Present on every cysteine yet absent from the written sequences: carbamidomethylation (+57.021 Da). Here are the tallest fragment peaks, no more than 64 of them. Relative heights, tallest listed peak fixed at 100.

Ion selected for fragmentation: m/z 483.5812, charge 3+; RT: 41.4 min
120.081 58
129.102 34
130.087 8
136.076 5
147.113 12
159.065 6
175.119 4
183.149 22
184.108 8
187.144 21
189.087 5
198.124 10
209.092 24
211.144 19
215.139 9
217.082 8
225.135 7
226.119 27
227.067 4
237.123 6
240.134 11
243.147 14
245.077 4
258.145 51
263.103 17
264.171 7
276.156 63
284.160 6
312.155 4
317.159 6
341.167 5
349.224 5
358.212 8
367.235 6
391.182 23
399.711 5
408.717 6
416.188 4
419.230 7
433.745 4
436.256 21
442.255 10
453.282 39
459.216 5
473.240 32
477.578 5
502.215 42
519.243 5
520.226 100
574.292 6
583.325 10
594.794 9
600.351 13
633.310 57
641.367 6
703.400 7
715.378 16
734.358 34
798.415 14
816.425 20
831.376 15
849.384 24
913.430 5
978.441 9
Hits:
* NKPLFDTIQ(+0.98)DEK (99%)
Monoisotopic mass: 1447.7195 Da
Mass error: +1.6 ppm
Source protein: Organic anion transporter 7 (SLC22A9, Q8IVM8)
Protein positions: 521-532
Taxon: Homo sapiens
Precursor neutral mass: 1447.722 Da
Explained peaks:
120.081,immonium F
129.102,y1-H2O
130.087,y1-NH3
147.113,y1
183.149,PL-CO internal
187.144,TI-CO internal
189.087,DT-CO internal
211.144,PL internal
215.139,TI internal
217.082,DT internal
225.135,b2-H2O
226.119,b2-NH3
243.147,b2
245.077,Q(+0.98)D internal
258.145,y2-H2O
263.103,FD internal
276.156,y2
317.159,y5++
358.212,PLF internal
391.182,y3
399.711,b7-H2O++
408.717,b7++
416.188,y7-H2O++
436.256,b4-NH3
453.282,b4
473.240,PLFD internal
477.578,parent-H2O+++
502.215,y4-H2O
520.226,y4
574.292,PLFDT internal
583.325,b5-NH3
594.794,y10-H2O++
600.351,b5
633.310,y5
715.378,b6
734.358,y6
798.415,b7-H2O
816.425,b7
831.376,y7-H2O
849.384,y7
978.441,y8-H2O

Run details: In terms of species, the sample is from Homo sapiens. The protease used was trypsin. Fragmentation used: HCD.